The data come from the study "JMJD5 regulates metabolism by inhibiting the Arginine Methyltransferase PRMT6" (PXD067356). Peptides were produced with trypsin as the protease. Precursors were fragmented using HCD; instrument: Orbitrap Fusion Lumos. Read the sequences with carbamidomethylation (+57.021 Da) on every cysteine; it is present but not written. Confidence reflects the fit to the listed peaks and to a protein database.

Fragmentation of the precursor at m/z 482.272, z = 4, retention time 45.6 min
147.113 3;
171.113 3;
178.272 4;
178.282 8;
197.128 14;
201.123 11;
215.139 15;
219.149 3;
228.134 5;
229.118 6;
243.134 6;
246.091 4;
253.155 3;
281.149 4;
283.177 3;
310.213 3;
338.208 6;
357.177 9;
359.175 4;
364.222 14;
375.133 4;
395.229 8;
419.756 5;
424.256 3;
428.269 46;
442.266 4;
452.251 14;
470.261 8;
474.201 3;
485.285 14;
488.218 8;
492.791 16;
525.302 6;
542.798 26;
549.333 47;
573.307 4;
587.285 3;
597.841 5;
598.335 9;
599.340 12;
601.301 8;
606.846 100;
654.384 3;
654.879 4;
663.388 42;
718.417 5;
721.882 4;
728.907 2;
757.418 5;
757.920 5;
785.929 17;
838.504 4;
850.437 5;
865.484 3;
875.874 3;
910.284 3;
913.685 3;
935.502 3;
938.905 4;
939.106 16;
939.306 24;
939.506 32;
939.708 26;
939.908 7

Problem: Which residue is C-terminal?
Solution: The residue is lysine (K).

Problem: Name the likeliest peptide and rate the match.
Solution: EIIGGMLDIEPRLWRK, probability 85% / EIIGGMLDLEPRLWRK, probability 15%
I/L variants: identical fragment masses.

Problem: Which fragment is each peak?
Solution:
* 147.113 = y(1)+
* 171.113 = internal-IG
* 201.123 = internal-LD-CO
* 215.139 = a(2)+
* 228.134 = internal-IGG
* 229.118 = internal-LD
* 243.134 = b(2)+
* 246.091 = internal-GGM
* 338.208 = b(3)-H2O+
* 359.175 = internal-IGGM
* 395.229 = b(4)-H2O+
* 419.756 = y(6)-NH3++
* 428.269 = y(6)++
* 442.266 = a(5)+
* 452.251 = b(5)-H2O+
* 470.261 = b(5)+
* 492.791 = y(7)++
* 549.333 = y(8)++
* 573.307 = a(6)+
* 597.841 = y(9)-H2O++
* 598.335 = y(9)-NH3++
* 601.301 = b(6)+
* 606.846 = y(9)++
* 654.384 = y(10)-H2O++
* 654.879 = y(10)-NH3++
* 663.388 = y(10)++
* 728.907 = y(11)++
* 757.418 = y(12)++
* 757.920 = y(12)++ isotope
* 785.929 = y(13)++
* 838.504 = y(6)-NH3+

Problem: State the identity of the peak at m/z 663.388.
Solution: m/z 663.388 represents y(10)++, namely the last 10 residues (LDIEPRLWRK), charge 2+.

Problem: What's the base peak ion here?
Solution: The signal at m/z 606.846 corresponds to y(9)++, namely the last 9 residues (DIEPRLWRK), charge 2+.

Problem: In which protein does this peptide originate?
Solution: CWF19-like protein 2 (CWF19L2, Q2TBE0, Homo sapiens), residues 848 to 863 (other genes whose proteins hold it: 1).